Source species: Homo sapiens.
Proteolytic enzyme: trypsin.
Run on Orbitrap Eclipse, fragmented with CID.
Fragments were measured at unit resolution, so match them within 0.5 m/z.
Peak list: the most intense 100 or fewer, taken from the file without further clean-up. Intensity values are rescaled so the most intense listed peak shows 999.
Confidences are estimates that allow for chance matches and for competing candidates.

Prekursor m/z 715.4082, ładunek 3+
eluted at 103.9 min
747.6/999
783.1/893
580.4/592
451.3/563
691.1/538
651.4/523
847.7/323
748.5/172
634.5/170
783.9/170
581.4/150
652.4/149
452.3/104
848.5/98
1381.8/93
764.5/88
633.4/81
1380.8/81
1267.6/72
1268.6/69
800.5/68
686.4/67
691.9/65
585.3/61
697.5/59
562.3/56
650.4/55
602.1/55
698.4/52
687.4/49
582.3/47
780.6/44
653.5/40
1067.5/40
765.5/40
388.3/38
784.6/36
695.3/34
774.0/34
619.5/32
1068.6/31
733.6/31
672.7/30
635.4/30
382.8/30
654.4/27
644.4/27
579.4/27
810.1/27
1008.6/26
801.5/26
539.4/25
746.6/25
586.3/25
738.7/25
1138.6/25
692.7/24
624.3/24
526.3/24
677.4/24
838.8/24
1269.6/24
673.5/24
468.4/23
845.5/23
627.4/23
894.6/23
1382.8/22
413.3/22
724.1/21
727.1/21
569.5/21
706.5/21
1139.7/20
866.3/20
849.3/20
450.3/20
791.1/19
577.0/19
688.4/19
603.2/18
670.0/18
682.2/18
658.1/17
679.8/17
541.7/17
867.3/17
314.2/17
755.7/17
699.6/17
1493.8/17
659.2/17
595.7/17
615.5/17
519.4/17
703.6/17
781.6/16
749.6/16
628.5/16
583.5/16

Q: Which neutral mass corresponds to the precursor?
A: 2143.203 Da, from (m/z − 1.00728) × 3.

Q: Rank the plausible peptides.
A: WLLLC(cam)NPGLAELIAEK(tmtpro)
Match probability: 99%

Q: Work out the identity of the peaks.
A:
451.3	y1
580.4	y2
651.4	y3
764.5	y4
382.8	y4²⁺
624.3	y9²⁺
810.1	y12²⁺
413.3	b3
526.3	b4
686.4	b5
800.5	b6
1067.5	b9
1138.6	b10
1267.6	b11
634.5	b11²⁺
1380.8	b12
691.1	b12²⁺
1493.8	b13
747.6	b13²⁺
783.1	b14²⁺
847.7	b15²⁺
562.3	y2-H2O
633.4	y3-H2O
452.3	y1 M+1
581.4	y2 M+1
652.4	y3 M+1
765.5	y4 M+1
801.5	b6 M+1
1068.6	b9 M+1
1139.7	b10 M+1
1268.6	b11 M+1

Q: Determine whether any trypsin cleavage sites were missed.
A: There are none.